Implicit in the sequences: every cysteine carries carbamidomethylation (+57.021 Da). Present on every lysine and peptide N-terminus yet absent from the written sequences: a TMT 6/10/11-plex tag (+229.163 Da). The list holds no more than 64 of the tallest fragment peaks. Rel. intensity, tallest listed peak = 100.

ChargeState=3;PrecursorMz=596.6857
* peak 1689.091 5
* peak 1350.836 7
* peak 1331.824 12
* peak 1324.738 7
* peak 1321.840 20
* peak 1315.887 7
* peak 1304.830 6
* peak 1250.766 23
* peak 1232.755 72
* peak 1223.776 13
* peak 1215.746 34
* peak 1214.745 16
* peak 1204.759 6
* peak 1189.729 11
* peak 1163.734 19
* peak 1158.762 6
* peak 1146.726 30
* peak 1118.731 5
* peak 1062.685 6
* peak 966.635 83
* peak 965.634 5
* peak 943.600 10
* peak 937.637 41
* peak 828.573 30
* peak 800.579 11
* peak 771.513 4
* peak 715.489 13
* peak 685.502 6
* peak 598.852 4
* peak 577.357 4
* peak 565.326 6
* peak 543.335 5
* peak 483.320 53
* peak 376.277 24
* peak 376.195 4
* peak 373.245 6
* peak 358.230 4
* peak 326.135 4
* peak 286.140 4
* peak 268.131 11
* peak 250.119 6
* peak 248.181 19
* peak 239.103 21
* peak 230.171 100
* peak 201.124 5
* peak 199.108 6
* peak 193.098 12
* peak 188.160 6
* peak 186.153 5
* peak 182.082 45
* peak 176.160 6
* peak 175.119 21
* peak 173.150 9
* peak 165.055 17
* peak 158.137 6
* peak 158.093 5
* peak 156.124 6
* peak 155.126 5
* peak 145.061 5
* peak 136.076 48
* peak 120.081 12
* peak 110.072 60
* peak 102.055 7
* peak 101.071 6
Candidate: QKIHPTSVISGY
How sure: almost certain, 99%
Could also be: none
Modifications: only the fixed ones; Molecular formula: C76[13C]8H136N18[15N]2O22; Precursor error: +0.3 ppm; Intensity explained: 56%; From protein: T-complex protein 1 subunit alpha (TCP1, P17987); Species: Homo sapiens; Measured neutral mass: 1787.035 Da; Specificity: one end was not made by the enzyme; Residues whose order the peaks leave open: V8-I9
Ion assignments:
* peak 1689.091 5 [?]
* peak 1350.836 7 [?]
* peak 1331.824 12 [b(8)-H2O+]
* peak 1324.738 7 [?]
* peak 1321.840 20 [?]
* peak 1315.887 7 [?]
* peak 1304.830 6 [?]
* peak 1250.766 23 [b(7)+]
* peak 1232.755 72 [b(7)-H2O+]
* peak 1223.776 13 [?]
* peak 1215.746 34 [?]
* peak 1214.745 16 [?]
* peak 1204.759 6 [?]
* peak 1189.729 11 [?]
* peak 1163.734 19 [b(6)+]
* peak 1158.762 6 [?]
* peak 1146.726 30 [?]
* peak 1118.731 5 [?]
* peak 1062.685 6 [b(5)+]
* peak 966.635 83 [?]
* peak 965.634 5 [b(4)+]
* peak 943.600 10 [?]
* peak 937.637 41 [a(4)+]
* peak 828.573 30 [b(3)+]
* peak 800.579 11 [a(3)+]
* peak 771.513 4 [?]
* peak 715.489 13 [b(2)+]
* peak 685.502 6 [?]
* peak 598.852 4 [?]
* peak 577.357 4 [?]
* peak 565.326 6 [?]
* peak 543.335 5 [?]
* peak 483.320 53 [b(4)++]
* peak 376.277 24 [?]
* peak 376.195 4 [?]
* peak 373.245 6 [?]
* peak 358.230 4 [b(1)+]
* peak 326.135 4 [y(3)+]
* peak 286.140 4 [internal PTS]
* peak 268.131 11 [internal PTS-H2O]
* peak 250.119 6 [?]
* peak 248.181 19 [?]
* peak 239.103 21 [y(2)+]
* peak 230.171 100 [tag ion]
* peak 201.124 5 [internal IS]
* peak 199.108 6 [internal PT]
* peak 193.098 12 [?]
* peak 188.160 6 [?]
* peak 186.153 5 [?]
* peak 182.082 45 [y(1)+]
* peak 176.160 6 [?]
* peak 175.119 21 [?]
* peak 173.150 9 [?]
* peak 165.055 17 [?]
* peak 158.137 6 [?]
* peak 158.093 5 [?]
* peak 156.124 6 [?]
* peak 155.126 5 [?]
* peak 145.061 5 [internal SG]
* peak 136.076 48 [imm. Y]
* peak 120.081 12 [?]
* peak 110.072 60 [imm. H]
* peak 102.055 7 [?]
* peak 101.071 6 [imm. Q]

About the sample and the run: The sample under study is from Homo sapiens. Conditions of this sample: strain: iPSC line with NKX2-1 GFP and SFTPC tdTomato reporters; material: iPSC-derived alveolar epithelial type 2 cells; genotype: doxycycline-inducible KRAS G12D in AAVS1; extract: whole proteome; tmt mix: doxycycline vs vehicle. Digestion was done with trypsin. The instrument was Q Exactive HF-X. Peaks come from MaxQuant's processed lists, in which most multiply charged fragments are given as 1+.